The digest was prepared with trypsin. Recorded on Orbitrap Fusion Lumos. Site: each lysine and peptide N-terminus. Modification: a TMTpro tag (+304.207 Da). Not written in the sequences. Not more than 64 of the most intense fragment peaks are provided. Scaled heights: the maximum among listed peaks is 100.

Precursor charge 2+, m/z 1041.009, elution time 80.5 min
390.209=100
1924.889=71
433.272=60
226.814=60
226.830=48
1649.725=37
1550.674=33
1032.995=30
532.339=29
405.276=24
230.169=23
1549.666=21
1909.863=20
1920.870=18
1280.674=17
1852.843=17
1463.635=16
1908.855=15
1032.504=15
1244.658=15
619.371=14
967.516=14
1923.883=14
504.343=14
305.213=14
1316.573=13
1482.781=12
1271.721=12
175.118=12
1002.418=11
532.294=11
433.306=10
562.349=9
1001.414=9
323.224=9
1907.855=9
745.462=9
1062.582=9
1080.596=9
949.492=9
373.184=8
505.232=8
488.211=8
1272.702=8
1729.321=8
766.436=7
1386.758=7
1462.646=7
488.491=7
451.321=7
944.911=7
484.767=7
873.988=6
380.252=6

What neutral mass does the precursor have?
First m/z − 1.00728, then × 2: 2080.003 Da.

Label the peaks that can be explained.
175.118,y1 +R
390.209,y4 +SGA
505.232,y5 +D
1001.414,y9
1462.646,y13
1549.666,y14 +S
433.272,b1 +Q
532.339,b2 +V
619.371,b3 +S
766.436,b4 +F
967.516,b6 +NS
1080.596,b7 +I
373.184,y4-NH3
488.211,y5-NH3
949.492,b6-H2O
1062.582,b7-H2O
405.276,a1
504.343,a2
1032.504,precursor-NH3++
305.213,tag ion
1002.418,y9 M+1
1550.674,y14 M+1

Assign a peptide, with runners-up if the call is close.
QVSFNSIYMMADSGAR
Match probability: 99%

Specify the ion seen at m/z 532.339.
The signal at m/z 532.339 corresponds to b2, namely the first 2 residues (QV), charge 1+.

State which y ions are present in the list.
y1, y4, y5, y9, y13 and y14.